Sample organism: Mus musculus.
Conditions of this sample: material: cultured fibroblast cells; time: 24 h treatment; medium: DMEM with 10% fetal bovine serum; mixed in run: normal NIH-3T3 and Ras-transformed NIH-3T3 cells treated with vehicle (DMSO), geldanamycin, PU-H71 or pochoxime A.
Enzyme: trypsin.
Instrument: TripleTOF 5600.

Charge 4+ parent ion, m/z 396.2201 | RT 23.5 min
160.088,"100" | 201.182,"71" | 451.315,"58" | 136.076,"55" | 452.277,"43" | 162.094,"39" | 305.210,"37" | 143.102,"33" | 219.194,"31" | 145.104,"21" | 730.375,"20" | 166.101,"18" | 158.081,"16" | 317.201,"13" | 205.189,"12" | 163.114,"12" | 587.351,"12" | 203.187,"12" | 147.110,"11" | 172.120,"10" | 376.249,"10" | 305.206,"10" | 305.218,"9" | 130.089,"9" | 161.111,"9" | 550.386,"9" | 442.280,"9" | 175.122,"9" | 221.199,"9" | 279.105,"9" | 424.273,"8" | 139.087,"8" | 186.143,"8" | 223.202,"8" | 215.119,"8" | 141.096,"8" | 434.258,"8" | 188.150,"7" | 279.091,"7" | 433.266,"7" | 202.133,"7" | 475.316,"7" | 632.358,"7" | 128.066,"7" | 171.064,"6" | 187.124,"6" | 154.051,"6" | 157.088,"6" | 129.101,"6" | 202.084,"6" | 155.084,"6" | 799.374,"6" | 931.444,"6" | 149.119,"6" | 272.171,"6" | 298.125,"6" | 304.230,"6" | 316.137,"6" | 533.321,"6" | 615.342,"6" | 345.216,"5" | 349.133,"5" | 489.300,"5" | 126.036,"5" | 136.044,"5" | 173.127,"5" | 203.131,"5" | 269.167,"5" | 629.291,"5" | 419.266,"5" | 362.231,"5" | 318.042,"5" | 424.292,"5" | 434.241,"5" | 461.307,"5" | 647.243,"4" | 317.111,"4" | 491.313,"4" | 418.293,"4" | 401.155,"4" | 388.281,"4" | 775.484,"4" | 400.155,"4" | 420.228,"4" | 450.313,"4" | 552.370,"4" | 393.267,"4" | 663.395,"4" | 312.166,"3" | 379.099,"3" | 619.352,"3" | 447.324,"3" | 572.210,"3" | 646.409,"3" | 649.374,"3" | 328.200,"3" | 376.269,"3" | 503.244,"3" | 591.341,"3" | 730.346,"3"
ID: (+304.21)-FYDSNTVK(+304.21)
Conf.: confident, 99%
Not ruled out: none
Calculated mass: 1580.8660 Da
Precursor error: -9.3 ppm
Matched intensity: 23%
Backbone bonds with an ion: 6 of 7
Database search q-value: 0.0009
Protein: Serine/threonine-protein kinase PAK 2 (Pak2, Q8CIN4)
Residues the ladder does not order: S4-N5
Peak labels: immonium Y at 136.076, tag ion at 305.210, a1 at 424.292, y1 at 451.315, b1 at 452.277, y2 at 550.386, a2 at 587.351, b2 at 615.342, b3 at 730.375, b5 at 931.444